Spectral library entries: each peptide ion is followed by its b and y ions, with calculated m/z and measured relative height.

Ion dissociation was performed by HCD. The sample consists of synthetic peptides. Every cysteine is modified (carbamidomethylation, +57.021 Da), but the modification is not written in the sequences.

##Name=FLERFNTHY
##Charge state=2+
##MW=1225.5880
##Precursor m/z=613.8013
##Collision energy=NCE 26
#ProductMz I label
1079.527 6 y8
1045.521 11 b8
966.443 19 y7
908.462 95 b7
807.415 23 b6
546.303 6 b4
540.267 6 y8(2+)
523.264 100 b8(2+)
483.725 8 y7(2+)
454.735 5 b7(2+)
420.188 7 y3
319.140 41 y2
261.160 14 b2
182.081 25 y1

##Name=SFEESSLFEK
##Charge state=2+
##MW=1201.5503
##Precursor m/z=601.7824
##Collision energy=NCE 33
#ProductMz I label
968.457 100 y8
839.415 57 y7
710.372 57 y6
623.340 18 y5
536.308 12 y4
493.193 4 b4
423.224 41 y3
364.150 14 b3
276.155 15 y2
235.108 67 b2
147.113 25 y1

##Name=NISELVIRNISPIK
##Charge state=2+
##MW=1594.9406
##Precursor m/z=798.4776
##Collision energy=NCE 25
#ProductMz I label
1449.842 32 b13
1368.821 32 y12
1281.789 5 y11
1239.706 93 b11
1152.674 38 b10
1039.662 21 y9
940.594 23 y8
925.547 20 b8
827.510 22 y7
769.445 7 b7
741.456 7 y13(2+)
684.914 41 y12(2+)
671.409 8 y6
668.883 15 b12(2+)
656.361 13 b6
641.398 8 y11(2+)
620.356 9 b11(2+)
576.877 11 y10(2+)
557.293 14 b5
444.282 43 y4
444.209 11 b4
357.250 100 y3
315.166 5 b3
228.134 28 b2
147.113 49 y1